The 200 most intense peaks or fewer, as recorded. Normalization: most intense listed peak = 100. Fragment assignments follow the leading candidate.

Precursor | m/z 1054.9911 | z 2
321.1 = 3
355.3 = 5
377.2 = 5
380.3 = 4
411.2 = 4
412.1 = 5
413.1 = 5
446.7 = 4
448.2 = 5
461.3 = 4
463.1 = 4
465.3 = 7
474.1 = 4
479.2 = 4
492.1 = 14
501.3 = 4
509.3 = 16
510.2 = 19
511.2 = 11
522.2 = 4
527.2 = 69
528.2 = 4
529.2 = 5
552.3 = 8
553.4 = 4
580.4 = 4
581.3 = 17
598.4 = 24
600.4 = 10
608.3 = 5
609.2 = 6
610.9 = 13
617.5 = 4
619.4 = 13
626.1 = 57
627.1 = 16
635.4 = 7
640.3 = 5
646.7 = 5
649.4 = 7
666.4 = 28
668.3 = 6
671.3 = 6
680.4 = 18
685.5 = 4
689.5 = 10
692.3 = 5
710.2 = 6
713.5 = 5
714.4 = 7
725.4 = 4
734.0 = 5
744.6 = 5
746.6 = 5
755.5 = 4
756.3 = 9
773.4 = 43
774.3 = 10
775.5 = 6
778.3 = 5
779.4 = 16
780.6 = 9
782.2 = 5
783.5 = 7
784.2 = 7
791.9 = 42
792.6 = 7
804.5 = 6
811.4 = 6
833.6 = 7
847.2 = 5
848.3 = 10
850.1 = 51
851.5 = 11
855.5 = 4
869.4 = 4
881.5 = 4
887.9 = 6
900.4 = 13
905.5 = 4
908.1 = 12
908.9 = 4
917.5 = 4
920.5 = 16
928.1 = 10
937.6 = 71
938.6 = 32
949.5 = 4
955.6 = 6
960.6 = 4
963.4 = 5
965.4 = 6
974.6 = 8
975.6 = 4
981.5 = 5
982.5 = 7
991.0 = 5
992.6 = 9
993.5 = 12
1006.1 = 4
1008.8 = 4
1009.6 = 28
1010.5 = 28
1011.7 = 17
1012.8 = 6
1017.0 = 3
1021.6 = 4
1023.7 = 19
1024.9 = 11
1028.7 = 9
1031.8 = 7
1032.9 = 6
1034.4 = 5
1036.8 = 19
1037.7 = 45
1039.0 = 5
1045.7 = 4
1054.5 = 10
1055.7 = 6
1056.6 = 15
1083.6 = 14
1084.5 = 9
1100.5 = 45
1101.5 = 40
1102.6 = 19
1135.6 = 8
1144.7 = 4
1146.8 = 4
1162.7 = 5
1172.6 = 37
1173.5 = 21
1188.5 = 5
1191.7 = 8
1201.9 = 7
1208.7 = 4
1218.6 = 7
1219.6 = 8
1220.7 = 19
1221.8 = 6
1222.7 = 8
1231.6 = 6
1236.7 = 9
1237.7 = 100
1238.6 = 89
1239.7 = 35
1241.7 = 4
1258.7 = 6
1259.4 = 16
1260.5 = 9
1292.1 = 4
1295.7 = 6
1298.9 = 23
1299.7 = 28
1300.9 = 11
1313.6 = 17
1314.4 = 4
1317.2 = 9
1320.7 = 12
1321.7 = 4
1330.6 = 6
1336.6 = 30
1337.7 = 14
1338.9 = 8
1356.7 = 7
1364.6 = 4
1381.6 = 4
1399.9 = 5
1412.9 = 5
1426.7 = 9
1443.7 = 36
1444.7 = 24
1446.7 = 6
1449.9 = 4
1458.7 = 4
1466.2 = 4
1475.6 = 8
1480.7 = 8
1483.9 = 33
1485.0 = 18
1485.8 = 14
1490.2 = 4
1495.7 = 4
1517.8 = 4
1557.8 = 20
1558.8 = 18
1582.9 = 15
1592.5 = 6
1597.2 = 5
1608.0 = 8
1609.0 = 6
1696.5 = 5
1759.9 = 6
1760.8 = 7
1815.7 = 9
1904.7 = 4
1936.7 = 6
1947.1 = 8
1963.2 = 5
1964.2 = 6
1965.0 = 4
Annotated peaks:
465.3: y4
552.3: y5
666.4: y6
779.4: y7
937.6: y9
1100.5: y10
1237.7: y11
619.4: y11²⁺
1336.6: y12
1483.9: y13
1582.9: y14
791.9: y14²⁺
412.1: b4
527.2: b5
626.1: b6
773.4: b7
1009.6: b9
1172.6: b10
1259.4: b11
1330.6: b12
1443.7: b13
1557.8: b14
1815.7: b17
649.4: y6-NH3
920.5: y9-NH3
1083.6: y10-NH3
1219.6: y11-H2O
1220.7: y11-NH3
509.3: b5-H2O
510.2: b5-NH3
608.3: b6-H2O
755.5: b7-H2O
756.3: b7-NH3
855.5: b8-NH3
992.6: b9-NH3
1241.7: b11-H2O
1313.6: b12-NH3
1426.7: b13-NH3
598.4: a6
528.2: b5 13C
627.1: b6 13C
774.3: b7 13C
938.6: y9 13C
1084.5: y10-NH3 13C
1101.5: y10 13C
1173.5: b10 13C
1221.8: y11-NH3 13C
1238.6: y11 13C
1260.5: b11 13C
1337.7: y12 13C
1444.7: b13 13C
1485.0: y13 13C
1558.8: b14 13C
Putative IDs:
  (-17.03)-QNGEDVFVHYSAINSNGFK [99%]
Modified residues: cyclisation to pyroglutamate on the N-terminus | Calculated monoisotopic mass: 2107.9599 Da | Intensity explained: 52% | Protein: CspA family cold shock protein (HDF16_001346, A0A7W7ZB50) | Location: 21-39 | Observed mass: 2107.968 Da

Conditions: organism=Granulicella sp. Cells bead-beaten in TE buffer, cytosolic proteins separated by SDS-PAGE, lanes cut into 10 slices, in-gel trypsin digestion; EASY-nLC II 76 min gradient, LTQ Orbitrap Velos, data-dependent top-20 CID, positive mode. Conditions of this sample: strain: 5B5; genome: CP046444; material: cells (cytosolic protein extract); time: day 4 of growth; medium: PSYL5 medium. enzyme=trypsin. Instrument used: LTQ Orbitrap Velos. Fragmentation used: CID. Fragment tolerance: 0.5 m/z.